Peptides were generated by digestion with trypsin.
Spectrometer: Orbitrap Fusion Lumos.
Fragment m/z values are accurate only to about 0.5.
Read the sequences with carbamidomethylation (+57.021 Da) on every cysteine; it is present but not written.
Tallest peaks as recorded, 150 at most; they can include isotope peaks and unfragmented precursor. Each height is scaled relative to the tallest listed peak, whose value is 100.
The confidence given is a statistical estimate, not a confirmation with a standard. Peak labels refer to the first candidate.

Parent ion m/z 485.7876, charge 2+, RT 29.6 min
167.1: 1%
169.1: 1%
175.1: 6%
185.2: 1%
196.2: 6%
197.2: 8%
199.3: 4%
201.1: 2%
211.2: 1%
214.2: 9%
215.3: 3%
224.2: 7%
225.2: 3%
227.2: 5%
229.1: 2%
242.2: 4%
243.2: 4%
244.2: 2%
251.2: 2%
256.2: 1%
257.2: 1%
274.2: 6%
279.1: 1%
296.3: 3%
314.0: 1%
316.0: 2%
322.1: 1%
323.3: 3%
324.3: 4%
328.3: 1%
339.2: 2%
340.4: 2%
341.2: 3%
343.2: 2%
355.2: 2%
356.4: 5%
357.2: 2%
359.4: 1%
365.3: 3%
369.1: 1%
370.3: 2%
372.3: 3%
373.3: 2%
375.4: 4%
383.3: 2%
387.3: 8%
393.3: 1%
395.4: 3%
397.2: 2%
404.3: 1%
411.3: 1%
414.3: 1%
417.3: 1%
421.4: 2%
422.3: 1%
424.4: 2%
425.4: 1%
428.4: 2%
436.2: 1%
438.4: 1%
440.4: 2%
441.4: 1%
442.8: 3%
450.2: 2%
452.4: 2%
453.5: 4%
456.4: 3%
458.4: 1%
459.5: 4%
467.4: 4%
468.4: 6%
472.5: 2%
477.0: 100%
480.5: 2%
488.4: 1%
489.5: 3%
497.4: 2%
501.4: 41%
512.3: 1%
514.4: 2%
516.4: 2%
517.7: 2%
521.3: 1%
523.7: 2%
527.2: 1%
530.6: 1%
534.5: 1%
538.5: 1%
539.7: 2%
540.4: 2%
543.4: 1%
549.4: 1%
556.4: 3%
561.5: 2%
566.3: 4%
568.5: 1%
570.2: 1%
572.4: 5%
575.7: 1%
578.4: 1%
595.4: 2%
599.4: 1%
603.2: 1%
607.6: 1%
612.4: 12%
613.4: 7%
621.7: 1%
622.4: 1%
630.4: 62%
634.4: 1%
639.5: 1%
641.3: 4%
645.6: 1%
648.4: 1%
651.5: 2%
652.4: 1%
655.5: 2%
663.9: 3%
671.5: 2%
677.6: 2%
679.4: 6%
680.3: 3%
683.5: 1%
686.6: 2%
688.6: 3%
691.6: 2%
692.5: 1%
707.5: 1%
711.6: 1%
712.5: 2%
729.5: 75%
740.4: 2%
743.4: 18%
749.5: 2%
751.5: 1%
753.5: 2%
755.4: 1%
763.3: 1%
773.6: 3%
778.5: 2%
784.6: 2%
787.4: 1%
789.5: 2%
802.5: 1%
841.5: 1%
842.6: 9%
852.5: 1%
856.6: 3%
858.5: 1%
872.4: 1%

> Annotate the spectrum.
- parent-18(2+), 477.0
- y6, 729.5
- y5, 630.4
- y4, 501.4
- y5-18, 612.4
- a2, 214.2
- y7, 842.6
- y3, 387.3
- b2-18, 224.2
- y2, 274.2
- y1, 175.1
- b6-18, 679.4
- b2, 242.2
- b5-18, 566.3
- b3-17, 324.3
- b3, 341.2
- b3-18, 323.3
- b7-18, 778.5
- b4-18, 452.4
- y6-17, 712.5

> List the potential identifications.
#1 QLVENLVR (prob. 99%)

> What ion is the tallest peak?
At m/z 477.0 the ion is parent-18(2+), which denotes the whole peptide after loss of water.

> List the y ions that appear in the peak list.
y1, y2, y3, y4, y5, y6 and y7.

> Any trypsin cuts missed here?
Missed sites: 0.